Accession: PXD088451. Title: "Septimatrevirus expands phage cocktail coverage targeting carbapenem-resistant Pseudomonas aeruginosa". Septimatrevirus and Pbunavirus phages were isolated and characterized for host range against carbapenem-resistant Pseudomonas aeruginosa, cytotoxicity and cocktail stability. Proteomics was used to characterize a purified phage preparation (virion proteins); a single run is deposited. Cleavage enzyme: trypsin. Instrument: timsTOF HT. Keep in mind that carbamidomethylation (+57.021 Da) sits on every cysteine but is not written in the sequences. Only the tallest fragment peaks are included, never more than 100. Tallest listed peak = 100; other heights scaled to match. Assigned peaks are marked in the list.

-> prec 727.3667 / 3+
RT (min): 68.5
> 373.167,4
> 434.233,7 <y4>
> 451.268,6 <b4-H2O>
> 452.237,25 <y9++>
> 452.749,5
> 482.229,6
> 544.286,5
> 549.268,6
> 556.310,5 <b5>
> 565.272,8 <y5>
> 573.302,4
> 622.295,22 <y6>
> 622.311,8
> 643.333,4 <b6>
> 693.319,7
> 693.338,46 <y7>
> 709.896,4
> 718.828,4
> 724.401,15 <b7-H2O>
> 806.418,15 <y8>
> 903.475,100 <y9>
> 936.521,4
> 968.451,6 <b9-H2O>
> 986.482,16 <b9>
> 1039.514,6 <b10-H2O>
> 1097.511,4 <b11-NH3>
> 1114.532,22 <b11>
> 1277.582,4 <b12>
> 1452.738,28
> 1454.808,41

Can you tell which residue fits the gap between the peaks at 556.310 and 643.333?
Observed 87.023, residue mass 87.032, matched to serine (S).

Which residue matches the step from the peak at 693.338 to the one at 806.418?
A residue mass of 113.084, that of leucine or isoleucine (L/I), matches the observed gap of 113.080.

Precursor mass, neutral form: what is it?
Applying (m/z − 1.00728) × 3 yields 2179.078 Da.

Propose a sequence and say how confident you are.
QIINSSVEDAGYPIAGMTSAR
Assignment confidence: very high, 99%

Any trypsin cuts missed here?
Zero missed sites.